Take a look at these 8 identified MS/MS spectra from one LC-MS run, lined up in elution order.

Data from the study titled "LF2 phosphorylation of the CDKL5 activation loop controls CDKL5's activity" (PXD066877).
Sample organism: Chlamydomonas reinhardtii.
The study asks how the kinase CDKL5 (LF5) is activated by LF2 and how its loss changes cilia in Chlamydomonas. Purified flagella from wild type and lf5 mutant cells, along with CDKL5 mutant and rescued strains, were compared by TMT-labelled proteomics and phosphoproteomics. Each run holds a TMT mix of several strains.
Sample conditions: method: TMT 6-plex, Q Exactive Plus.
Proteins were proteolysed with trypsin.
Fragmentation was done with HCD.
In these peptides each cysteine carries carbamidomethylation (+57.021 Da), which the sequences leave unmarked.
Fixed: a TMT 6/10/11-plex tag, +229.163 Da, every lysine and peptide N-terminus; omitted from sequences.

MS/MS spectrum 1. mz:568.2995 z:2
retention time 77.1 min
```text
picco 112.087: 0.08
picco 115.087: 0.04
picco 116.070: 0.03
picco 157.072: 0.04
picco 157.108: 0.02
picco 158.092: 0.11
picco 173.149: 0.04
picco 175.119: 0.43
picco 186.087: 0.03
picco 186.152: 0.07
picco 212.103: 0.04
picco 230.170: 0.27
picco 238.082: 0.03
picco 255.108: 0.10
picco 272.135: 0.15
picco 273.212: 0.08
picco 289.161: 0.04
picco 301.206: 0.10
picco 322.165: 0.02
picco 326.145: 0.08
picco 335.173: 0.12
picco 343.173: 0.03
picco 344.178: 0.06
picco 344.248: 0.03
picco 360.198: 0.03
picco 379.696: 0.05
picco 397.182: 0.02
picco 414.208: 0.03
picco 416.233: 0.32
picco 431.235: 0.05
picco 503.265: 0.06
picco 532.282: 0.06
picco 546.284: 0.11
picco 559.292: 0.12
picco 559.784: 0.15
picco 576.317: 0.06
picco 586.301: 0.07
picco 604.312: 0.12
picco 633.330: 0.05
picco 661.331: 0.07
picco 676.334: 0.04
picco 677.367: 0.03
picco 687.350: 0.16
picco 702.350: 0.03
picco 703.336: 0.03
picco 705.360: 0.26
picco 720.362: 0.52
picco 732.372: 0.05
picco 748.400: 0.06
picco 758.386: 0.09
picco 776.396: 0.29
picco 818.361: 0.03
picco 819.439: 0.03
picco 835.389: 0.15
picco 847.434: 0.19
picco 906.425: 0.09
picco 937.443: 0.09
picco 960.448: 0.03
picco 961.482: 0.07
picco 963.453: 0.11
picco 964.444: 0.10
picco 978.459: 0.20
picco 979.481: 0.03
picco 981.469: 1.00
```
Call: ADSTTAANR
ID confidence: 0.99
PTMs: only the fixed ones | Calculated mass: 1134.5832 Da | Intensity explained: 62% | Bonds covered: 8 of 8 | Source protein: Uncharacterized protein (CHLRE_18g750047v5, A0A2K3CNK7) | Precursor neutral mass: 1134.584 Da
Peaks accounted for: 175.119 (y1 +R); 289.161 (y2 +N); 360.198 (y3 +A); 431.235 (y4 +A); 532.282 (y5 +T); 633.330 (y6 +T); 720.362 (y7 +S); 835.389 (y8 +D); 301.206 (b1 +A); 416.233 (b2 +D); 503.265 (b3 +S); 604.312 (b4 +T); 705.360 (b5 +T); 776.396 (b6 +A); 847.434 (b7 +A); 961.482 (b8 +N); 157.108 (y1-H2O); 158.092 (y1-NH3); 272.135 (y2-NH3); 343.173 (y3-NH3); 414.208 (y4-NH3); 702.350 (y7-H2O); 703.336 (y7-NH3); 818.361 (y8-NH3); 586.301 (b4-H2O); 687.350 (b5-H2O); 758.386 (b6-H2O); 273.212 (a1); 576.317 (a4); 677.367 (a5); 748.400 (a6); 819.439 (a7); 559.292 (prec-H2O^2); 559.784 (prec-NH3^2); 186.087 (int AN); 112.087 (immonium R-NH3); 230.170 (intact tag)

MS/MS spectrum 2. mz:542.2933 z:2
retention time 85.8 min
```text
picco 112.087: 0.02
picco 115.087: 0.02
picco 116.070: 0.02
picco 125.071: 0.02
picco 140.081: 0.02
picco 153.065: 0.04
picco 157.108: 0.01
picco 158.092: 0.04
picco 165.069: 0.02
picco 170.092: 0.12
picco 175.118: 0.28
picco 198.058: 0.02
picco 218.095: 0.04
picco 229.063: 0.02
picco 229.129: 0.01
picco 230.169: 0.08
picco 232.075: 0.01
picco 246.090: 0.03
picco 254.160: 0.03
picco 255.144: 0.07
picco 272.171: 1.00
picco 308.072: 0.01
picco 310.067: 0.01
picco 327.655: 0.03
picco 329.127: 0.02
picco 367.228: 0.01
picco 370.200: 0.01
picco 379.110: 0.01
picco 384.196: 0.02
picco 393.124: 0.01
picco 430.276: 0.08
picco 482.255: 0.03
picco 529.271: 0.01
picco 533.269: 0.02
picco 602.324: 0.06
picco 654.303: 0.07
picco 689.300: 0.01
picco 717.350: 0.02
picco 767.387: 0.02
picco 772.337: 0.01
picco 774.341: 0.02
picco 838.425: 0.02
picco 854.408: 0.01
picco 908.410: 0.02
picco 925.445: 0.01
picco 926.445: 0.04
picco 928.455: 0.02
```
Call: HDGDLAAR
ID confidence: 0.99
PTMs: only the fixed ones | Calculated mass: 1082.5672 Da | Intensity explained: 32% | Bonds covered: 6 of 7 | Precursor neutral mass: 1082.572 Da
Peaks accounted for: 175.118 (y1 +R); 430.276 (y4 +LAA); 602.324 (y6 +GD); 717.350 (y7 +D); 367.228 (b1 +H); 482.255 (b2 +D); 654.303 (b4 +GD); 327.655 (b4^2); 767.387 (b5 +L); 384.196 (b5^2); 838.425 (b6 +A); 157.108 (y1-H2O); 158.092 (y1-NH3); 229.129 (y2-NH3); 112.087 (immonium R-NH3); 230.169 (intact tag)

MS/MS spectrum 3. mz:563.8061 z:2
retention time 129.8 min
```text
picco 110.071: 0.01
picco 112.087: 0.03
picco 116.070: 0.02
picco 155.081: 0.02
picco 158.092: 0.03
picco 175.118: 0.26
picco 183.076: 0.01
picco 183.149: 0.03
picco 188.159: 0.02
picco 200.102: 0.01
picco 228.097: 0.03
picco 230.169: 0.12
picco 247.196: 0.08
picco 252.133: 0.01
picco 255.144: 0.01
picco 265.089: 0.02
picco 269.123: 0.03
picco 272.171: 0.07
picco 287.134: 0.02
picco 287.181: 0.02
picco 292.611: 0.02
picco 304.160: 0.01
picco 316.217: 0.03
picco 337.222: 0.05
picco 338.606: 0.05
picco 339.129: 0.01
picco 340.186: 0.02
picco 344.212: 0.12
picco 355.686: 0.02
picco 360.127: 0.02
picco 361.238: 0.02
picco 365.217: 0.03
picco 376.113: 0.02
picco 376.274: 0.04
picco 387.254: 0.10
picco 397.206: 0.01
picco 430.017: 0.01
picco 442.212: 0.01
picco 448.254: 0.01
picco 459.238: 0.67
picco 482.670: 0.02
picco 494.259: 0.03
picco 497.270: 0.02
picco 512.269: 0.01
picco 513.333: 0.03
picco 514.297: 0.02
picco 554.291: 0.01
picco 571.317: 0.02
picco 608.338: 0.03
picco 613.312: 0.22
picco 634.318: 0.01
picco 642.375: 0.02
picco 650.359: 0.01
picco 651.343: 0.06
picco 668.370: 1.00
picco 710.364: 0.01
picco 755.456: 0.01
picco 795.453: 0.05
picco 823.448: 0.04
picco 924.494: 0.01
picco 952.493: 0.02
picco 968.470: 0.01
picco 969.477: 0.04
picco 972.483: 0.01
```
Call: NDPGPIER
ID confidence: 0.99
PTMs: only the fixed ones | Calculated mass: 1125.5981 Da | Intensity explained: 76% | Bonds covered: 7 of 7 | Source protein: Kinesin motor domain-containing protein (CHLRE_12g546100v5, A0A2K3D6I6) | Precursor neutral mass: 1125.598 Da
Peaks accounted for: 175.118 (y1 +R); 304.160 (y2 +E); 514.297 (y4 +PI); 571.317 (y5 +G); 668.370 (y6 +P); 344.212 (b1 +N); 459.238 (b2 +D); 613.312 (b4 +PG); 710.364 (b5 +P); 823.448 (b6 +I); 952.493 (b7 +E); 158.092 (y1-NH3); 287.134 (y2-NH3); 497.270 (y4-NH3); 554.291 (y5-NH3); 650.359 (y6-H2O); 651.343 (y6-NH3); 442.212 (b2-NH3); 316.217 (a1); 795.453 (a6); 924.494 (a7); 155.081 (int PG); 252.133 (int PGP); 340.186 (int PIE); 365.217 (int PGPI); 397.206 (int GPIE); 494.259 (int PGPIE); 112.087 (immonium R-NH3); 230.169 (intact tag)

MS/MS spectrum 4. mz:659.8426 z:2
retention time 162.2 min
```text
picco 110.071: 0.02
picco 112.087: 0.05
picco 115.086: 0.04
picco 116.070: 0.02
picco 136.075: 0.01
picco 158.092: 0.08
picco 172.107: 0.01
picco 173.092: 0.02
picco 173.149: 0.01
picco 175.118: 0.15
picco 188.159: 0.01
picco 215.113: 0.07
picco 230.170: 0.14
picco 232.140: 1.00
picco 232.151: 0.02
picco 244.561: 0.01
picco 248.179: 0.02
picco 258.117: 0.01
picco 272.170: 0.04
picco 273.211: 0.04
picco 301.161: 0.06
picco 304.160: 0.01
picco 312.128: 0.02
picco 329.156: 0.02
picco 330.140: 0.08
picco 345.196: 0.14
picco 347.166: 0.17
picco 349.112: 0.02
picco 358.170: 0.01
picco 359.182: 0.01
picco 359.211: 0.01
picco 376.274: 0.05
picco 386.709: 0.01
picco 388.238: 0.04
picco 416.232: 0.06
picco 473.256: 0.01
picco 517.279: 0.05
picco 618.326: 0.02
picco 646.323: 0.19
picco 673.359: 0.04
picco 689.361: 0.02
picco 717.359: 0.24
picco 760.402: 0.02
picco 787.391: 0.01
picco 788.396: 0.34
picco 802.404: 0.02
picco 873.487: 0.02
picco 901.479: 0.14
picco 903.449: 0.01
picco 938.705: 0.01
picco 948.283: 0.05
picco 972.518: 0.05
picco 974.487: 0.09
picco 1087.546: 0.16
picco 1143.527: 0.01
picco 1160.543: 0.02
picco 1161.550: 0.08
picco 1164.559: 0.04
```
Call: DATEAALADGR
ID confidence: 0.99
PTMs: only the fixed ones | Calculated mass: 1317.6727 Da | Intensity explained: 83% | Bonds covered: 10 of 10 | Source protein: Uncharacterized protein (CHLRE_03g204241v5, A0A2K3DZP0) | Precursor neutral mass: 1317.671 Da
Peaks accounted for: 175.118 (y1 +R); 232.140 (y2 +G); 347.166 (y3 +D); 673.359 (y7); 802.404 (y8 +E); 903.449 (y9 +T); 974.487 (y10 +A); 345.196 (b1 +D); 416.232 (b2 +A); 517.279 (b3 +T); 646.323 (b4 +E); 717.359 (b5 +A); 788.396 (b6 +A); 901.479 (b7 +L); 972.518 (b8 +A); 1087.546 (b9 +D); 158.092 (y1-NH3); 215.113 (y2-NH3); 329.156 (y3-H2O); 330.140 (y3-NH3); 388.238 (a2); 618.326 (a4); 689.361 (a5); 760.402 (a6); 873.487 (a7); 173.092 (int AT); 112.087 (immonium R-NH3); 230.170 (intact tag)

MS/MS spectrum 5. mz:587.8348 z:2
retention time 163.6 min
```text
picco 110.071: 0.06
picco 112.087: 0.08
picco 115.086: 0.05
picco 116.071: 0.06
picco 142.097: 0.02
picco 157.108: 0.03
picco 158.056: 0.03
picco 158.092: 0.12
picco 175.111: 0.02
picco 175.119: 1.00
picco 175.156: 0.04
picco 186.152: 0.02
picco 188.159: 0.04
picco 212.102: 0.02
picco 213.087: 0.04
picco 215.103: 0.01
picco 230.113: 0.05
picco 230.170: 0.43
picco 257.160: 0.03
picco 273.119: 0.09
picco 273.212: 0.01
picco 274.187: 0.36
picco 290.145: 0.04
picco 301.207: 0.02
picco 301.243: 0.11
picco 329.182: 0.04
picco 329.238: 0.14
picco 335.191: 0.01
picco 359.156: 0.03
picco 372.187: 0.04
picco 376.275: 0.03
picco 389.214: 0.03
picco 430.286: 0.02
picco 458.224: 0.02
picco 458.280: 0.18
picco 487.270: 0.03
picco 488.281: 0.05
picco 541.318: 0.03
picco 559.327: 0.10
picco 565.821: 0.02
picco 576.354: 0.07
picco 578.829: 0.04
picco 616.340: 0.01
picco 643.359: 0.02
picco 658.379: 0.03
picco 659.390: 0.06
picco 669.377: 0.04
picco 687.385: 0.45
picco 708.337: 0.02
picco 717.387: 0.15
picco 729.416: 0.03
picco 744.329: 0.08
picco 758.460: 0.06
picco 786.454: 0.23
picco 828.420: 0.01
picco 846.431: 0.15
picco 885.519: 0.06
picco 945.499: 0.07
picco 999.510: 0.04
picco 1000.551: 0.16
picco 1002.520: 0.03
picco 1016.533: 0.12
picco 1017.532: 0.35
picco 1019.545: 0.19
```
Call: VETQVVDR
ID confidence: 0.99
PTMs: only the fixed ones | Calculated mass: 1173.6556 Da | Intensity explained: 68% | Bonds covered: 7 of 7 | Source protein: Uncharacterized protein (CHLRE_10g430700v5, A0A2K3D9U8) | Precursor neutral mass: 1173.655 Da
Peaks accounted for: 175.119 (y1 +R); 290.145 (y2 +D); 389.214 (y3 +V); 488.281 (y4 +V); 616.340 (y5 +Q); 717.387 (y6 +T); 846.431 (y7 +E); 329.238 (b1 +V); 458.280 (b2 +E); 559.327 (b3 +T); 687.385 (b4 +Q); 786.454 (b5 +V); 885.519 (b6 +V); 1000.551 (b7 +D); 157.108 (y1-H2O); 158.092 (y1-NH3); 273.119 (y2-NH3); 372.187 (y3-NH3); 828.420 (y7-H2O); 541.318 (b3-H2O); 669.377 (b4-H2O); 301.243 (a1); 430.286 (a2); 659.390 (a4); 758.460 (a5); 578.829 (prec-H2O^2); 212.102 (int TQ-H2O); 215.103 (int VD); 230.113 (int TQ); 329.182 (int TQV); 359.156 (int ETQ); 458.224 (int ETQV); 112.087 (immonium R-NH3); 230.170 (intact tag)

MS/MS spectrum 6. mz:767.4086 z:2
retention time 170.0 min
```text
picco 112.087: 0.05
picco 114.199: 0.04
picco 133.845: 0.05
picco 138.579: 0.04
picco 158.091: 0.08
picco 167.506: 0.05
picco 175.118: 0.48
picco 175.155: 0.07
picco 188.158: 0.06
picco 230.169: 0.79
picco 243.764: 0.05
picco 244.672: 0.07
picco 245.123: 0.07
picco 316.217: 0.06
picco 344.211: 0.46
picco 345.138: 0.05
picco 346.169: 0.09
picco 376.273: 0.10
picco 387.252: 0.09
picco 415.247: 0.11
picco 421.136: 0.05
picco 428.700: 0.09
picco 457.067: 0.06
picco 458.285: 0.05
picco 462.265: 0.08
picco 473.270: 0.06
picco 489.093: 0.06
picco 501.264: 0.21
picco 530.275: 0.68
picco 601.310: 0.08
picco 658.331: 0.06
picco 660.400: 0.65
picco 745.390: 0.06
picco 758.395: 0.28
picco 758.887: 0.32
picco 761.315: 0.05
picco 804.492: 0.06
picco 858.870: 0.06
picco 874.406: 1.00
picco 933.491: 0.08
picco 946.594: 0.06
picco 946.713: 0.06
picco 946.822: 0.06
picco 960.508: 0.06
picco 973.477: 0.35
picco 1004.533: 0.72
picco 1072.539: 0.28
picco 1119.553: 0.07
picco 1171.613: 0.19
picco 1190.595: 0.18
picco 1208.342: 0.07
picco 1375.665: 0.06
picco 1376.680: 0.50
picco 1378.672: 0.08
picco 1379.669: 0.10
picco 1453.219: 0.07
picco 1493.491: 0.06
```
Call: NADAGTDVVVTSR
ID confidence: 0.99
PTMs: only the fixed ones | Calculated mass: 1532.7997 Da | Intensity explained: 75% | Bonds covered: 10 of 12 | Source protein: EF-hand domain-containing protein (CHLRE_13g604050v5, A0A2K3D1D4) | Precursor neutral mass: 1532.803 Da
Peaks accounted for: 175.118 (y1 +R); 462.265 (y4 +VTS); 660.400 (y6 +VV); 933.491 (y9 +GTD); 1004.533 (y10 +A); 1119.553 (y11 +D); 1190.595 (y12 +A); 344.211 (b1 +N); 415.247 (b2 +A); 530.275 (b3 +D); 601.310 (b4 +A); 658.331 (b5 +G); 874.406 (b7 +TD); 973.477 (b8 +V); 1072.539 (b9 +V); 1171.613 (b10 +V); 158.091 (y1-NH3); 245.123 (y2-NH3); 346.169 (y3-NH3); 316.217 (a1); 387.252 (a2); 758.395 (prec-H2O^2); 758.887 (prec-NH3^2); 345.138 (int DAGT); 112.087 (immonium R-NH3); 230.169 (intact tag)

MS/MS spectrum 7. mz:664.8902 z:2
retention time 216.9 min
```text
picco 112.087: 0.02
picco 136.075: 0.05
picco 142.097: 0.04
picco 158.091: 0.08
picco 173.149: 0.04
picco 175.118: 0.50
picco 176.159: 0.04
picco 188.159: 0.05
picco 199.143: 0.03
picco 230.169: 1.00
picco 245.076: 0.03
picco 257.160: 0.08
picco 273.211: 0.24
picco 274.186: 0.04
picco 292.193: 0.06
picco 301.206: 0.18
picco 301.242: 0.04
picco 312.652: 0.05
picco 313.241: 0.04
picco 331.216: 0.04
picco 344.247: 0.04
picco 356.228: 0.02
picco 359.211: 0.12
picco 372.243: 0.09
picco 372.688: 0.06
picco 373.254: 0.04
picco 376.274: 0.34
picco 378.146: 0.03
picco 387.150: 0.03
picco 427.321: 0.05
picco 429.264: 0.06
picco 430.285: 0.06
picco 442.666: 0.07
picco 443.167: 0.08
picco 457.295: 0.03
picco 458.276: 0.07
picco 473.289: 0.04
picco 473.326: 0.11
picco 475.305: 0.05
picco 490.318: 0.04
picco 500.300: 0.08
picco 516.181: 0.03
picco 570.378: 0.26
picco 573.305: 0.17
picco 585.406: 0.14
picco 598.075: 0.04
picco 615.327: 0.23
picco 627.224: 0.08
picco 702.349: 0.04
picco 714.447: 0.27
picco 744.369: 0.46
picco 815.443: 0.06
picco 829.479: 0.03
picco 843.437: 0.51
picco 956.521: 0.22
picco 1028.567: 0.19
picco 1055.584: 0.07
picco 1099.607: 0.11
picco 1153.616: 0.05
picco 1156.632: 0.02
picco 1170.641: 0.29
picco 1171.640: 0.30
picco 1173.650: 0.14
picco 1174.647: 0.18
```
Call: AAGADEVIVVR
ID confidence: 0.99
PTMs: only the fixed ones | Calculated mass: 1327.7663 Da | Intensity explained: 59% | Bonds covered: 10 of 10 | Source protein: Enoyl reductase (ER) domain-containing protein (CHLRE_11g476550v5, A8J6Y3) | Precursor neutral mass: 1327.766 Da
Peaks accounted for: 175.118 (y1 +R); 274.186 (y2 +V); 373.254 (y3 +V); 585.406 (y5 +VI); 714.447 (y6 +E); 829.479 (y7 +D); 1028.567 (y10 +AGA); 301.206 (b1 +A); 372.243 (b2 +A); 429.264 (b3 +G); 500.300 (b4 +A); 615.327 (b5 +D); 744.369 (b6 +E); 843.437 (b7 +V); 956.521 (b8 +I); 1055.584 (b9 +V); 158.091 (y1-NH3); 257.160 (y2-NH3); 356.228 (y3-NH3); 273.211 (a1); 344.247 (a2); 815.443 (a7); 199.143 (int VV); 245.076 (int DE); 112.087 (immonium R-NH3); 230.169 (intact tag)

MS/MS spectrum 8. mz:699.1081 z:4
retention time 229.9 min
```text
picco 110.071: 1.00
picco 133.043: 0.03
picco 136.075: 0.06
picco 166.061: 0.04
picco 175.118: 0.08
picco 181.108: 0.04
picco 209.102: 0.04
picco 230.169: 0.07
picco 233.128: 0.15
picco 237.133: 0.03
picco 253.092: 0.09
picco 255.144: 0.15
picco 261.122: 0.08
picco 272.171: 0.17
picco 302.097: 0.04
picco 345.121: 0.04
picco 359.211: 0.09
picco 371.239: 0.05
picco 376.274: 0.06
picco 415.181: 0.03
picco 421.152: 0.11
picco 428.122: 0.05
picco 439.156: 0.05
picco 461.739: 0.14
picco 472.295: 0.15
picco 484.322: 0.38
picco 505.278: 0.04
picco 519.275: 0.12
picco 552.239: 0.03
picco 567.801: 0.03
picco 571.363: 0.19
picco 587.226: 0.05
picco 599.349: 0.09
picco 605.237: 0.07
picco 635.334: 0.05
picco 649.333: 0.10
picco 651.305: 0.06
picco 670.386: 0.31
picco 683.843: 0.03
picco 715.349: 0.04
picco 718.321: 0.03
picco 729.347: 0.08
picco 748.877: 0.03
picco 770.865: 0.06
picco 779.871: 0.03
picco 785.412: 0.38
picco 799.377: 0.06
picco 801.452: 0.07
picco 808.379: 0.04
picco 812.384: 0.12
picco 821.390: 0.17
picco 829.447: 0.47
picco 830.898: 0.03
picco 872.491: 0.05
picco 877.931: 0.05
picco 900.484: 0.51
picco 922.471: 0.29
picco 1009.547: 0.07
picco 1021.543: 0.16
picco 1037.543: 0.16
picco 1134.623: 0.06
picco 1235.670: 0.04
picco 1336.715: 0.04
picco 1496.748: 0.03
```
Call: ELVEEAHPYCTTIVHDADLVPR
ID confidence: 0.99
PTMs: only the fixed ones | Calculated mass: 2792.4006 Da | Intensity explained: 89% | Bonds covered: 20 of 21 | Source protein: Fungal lipase-type domain-containing protein (CHLRE_09g390615v5, A0A2K3DE56) | Precursor neutral mass: 2792.403 Da
Peaks accounted for: 175.118 (y1 +R); 272.171 (y2 +P); 371.239 (y3 +V); 484.322 (y4 +L); 599.349 (y5 +D); 670.386 (y6 +A); 785.412 (y7 +D); 922.471 (y8 +H); 461.739 (y8^2); 1021.543 (y9 +V); 1134.623 (y10 +I); 1235.670 (y11 +T); 1336.715 (y12 +T); 1496.748 (y13 +C); 748.877 (y13^2); 359.211 (b1 +E); 472.295 (b2 +L); 571.363 (b3 +V); 829.447 (b5 +EE); 900.484 (b6 +A); 1037.543 (b7 +H); 519.275 (b7^2); 567.801 (b8^2 +P); 649.333 (b9^2 +Y); 729.347 (b10^2 +C); 779.871 (b11^2 +T); 255.144 (y2-NH3); 770.865 (b11-H2O^2); 821.390 (b12-H2O^2); 877.931 (b13-H2O^2); 801.452 (a5); 872.491 (a6); 1009.547 (a7); 181.108 (int AH-CO); 209.102 (int AH); 233.128 (int PY-CO); 237.133 (int VH); 253.092 (int HD); 261.122 (int PY); 302.097 (int DAD); 415.181 (int DADL); 421.152 (int PYC); 439.156 (int HDAD); 110.071 (immonium H); 133.043 (immonium C(cam)); 136.075 (immonium Y); 230.169 (intact tag)